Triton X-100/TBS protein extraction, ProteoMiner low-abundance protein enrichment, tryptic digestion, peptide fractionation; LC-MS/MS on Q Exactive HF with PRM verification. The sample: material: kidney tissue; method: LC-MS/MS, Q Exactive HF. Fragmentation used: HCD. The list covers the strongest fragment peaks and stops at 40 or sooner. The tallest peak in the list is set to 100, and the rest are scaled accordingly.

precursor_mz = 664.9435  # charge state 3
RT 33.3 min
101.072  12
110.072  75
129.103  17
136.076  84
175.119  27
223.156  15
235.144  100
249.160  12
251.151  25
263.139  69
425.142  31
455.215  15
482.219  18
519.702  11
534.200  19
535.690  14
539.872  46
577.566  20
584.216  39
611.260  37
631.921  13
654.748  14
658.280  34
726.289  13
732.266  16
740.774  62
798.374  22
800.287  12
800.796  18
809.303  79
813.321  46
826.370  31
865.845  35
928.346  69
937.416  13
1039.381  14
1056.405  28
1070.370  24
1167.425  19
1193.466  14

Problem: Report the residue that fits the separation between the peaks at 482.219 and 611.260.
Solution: The observed gap, 129.041, agrees with the residue mass of glutamate (E), 129.043.

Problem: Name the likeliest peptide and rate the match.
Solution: VYLHGDDHQDSDEFC[Carbamidomethyl]R
Certainty: 99%

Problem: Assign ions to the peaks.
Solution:
101.072,imm Q
110.072,imm H
136.076,imm Y
175.119,y1
223.156,int(LH-CO)
235.144,a2
251.151,int(LH)
263.139,b2
425.142,int(HGDD)
482.219,y3
519.702,y8-H2O++
539.872,y13+++
577.566,y14+++
611.260,y4
631.921,y15+++
654.748,y10++
726.289,y5
732.266,y12-NH3++
740.774,y12++
800.796,y13-NH3++
809.303,y13++
813.321,y6
865.845,y14++
928.346,y7
937.416,b8
1039.381,y8-NH3
1056.405,y8
1193.466,y9